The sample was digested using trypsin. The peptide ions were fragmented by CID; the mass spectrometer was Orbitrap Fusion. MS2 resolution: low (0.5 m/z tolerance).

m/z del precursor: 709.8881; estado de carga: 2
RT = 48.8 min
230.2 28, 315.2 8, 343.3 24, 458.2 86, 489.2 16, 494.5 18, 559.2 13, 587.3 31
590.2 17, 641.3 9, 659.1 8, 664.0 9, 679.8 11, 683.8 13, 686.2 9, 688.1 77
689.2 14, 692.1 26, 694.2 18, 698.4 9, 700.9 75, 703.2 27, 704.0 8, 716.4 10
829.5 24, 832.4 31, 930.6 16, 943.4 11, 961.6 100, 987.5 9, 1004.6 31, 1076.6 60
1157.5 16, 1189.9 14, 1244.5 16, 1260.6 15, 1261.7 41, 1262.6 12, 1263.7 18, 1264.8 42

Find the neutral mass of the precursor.
First m/z − 1.00728, then × 2: 1417.762 Da.

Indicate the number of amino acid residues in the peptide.
Peptide length = 10 residues.

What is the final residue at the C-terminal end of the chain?
It is arginine (R).

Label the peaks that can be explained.
- y4, 489.2
- y5 +T, 590.2
- y6 +L, 703.2
- y7 +E, 832.4
- y8 +E, 961.6
- y9 +D, 1076.6
- b1 +(+229.16)-I, 343.3
- b2 +D, 458.2
- b3 +E, 587.3
- b4 +E, 716.4
- b5 +L, 829.5
- b6 +T, 930.6
- b7 +G, 987.5
- b8 +K(+42.01), 1157.5
- b9 +S, 1244.5
- y8-H2O, 943.4
- b4-H2O, 698.4
- a1, 315.2
- a3, 559.2
- precursor-H2O++, 700.9
- y6 isotope, 704.0

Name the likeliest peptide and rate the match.
(+229.16)-IDEELTGK(+42.01)SR, probability 99%